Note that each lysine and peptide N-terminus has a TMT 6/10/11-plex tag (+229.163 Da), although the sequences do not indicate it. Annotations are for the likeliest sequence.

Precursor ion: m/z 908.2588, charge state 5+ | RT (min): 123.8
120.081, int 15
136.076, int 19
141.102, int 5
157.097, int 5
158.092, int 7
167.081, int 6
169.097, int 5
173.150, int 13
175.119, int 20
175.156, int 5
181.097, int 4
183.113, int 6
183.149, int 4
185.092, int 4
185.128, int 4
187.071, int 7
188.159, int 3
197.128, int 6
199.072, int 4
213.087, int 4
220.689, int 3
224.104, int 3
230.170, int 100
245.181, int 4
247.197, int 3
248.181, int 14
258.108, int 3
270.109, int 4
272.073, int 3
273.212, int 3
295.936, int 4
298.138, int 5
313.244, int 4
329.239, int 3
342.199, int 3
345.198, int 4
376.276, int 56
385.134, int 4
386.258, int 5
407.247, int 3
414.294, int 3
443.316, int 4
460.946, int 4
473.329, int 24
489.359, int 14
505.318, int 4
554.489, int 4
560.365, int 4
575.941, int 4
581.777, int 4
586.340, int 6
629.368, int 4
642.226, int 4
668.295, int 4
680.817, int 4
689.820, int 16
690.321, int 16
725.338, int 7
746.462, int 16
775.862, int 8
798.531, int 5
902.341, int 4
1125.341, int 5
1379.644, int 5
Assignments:
ion	m/z
y1	376.276
y2	489.359
y2^2	245.181
y5	746.462
b9^2	581.777
b11^2	689.820
b12^2	725.338
b13^2	775.862
b11-18^2	680.817
GAE internal	258.108
PAE internal	298.138
intact tag	230.170
b11^2+i	690.321
Call: RDTAGSESESEATPSPAEESGSGEDKEVEISAIGAEIK, uncertain, 60%

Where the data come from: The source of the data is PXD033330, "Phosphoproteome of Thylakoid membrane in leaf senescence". The sample was taken from Arabidopsis thaliana. Conditions of this sample: material: leaf thylakoid membrane; extract: phosphopeptides (Fe3+-NTA IMAC enrichment); fraction: 03. The digest was prepared with trypsin. Instrument: Q Exactive.